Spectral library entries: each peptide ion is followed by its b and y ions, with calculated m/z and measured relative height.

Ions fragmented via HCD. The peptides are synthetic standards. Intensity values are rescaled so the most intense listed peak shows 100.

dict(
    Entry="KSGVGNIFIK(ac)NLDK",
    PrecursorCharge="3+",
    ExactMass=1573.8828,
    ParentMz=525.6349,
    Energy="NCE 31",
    peakList=[(772.456, 100, "y6"), (659.372, 84, "y5"), (656.373, 72, "b7"), (919.525, 57, "y7"), (543.289, 54, "b6"), (489.267, 25, "y4"), (803.441, 25, "b8"), (262.140, 13, "y2"), (460.266, 11, "y7 2+"), (386.732, 10, "y6 2+"), (657.382, 9, "b12 2+"), (147.113, 6, "y1"), (375.224, 6, "y3"), (429.246, 6, "b5"), (916.525, 6, "b9"), (372.224, 4, "b4"), (330.190, 3, "y5 2+")]
)

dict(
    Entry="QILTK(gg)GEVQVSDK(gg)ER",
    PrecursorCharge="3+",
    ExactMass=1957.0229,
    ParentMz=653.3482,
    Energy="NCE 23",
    peakList=[(748.358, 100, "y5"), (858.947, 88, "y13 2+"), (630.813, 62, "y10 2+"), (847.427, 56, "y6"), (802.405, 41, "y12 2+"), (975.485, 24, "y7"), (661.326, 23, "y4"), (242.150, 22, "b2"), (488.246, 15, "y7 2+"), (175.119, 12, "y1"), (374.683, 12, "y5 2+"), (556.309, 11, "b9 2+"), (751.882, 10, "y11 2+"), (537.781, 9, "y8 2+"), (884.484, 9, "b7"), (424.217, 8, "y6 2+")]
)

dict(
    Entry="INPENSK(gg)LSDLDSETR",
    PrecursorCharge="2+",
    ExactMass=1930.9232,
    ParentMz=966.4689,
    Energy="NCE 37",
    peakList=[(922.411, 100, "y8"), (1035.495, 93, "y9"), (492.241, 72, "y4"), (720.352, 63, "y6"), (276.167, 37, "y2"), (835.379, 33, "y7"), (1364.665, 30, "y11"), (1478.708, 27, "y12"), (228.134, 19, "b2"), (1277.633, 19, "y10"), (175.119, 18, "y1"), (607.268, 18, "y5"), (1704.803, 10, "y14"), (852.905, 7, "y14 2+")]
)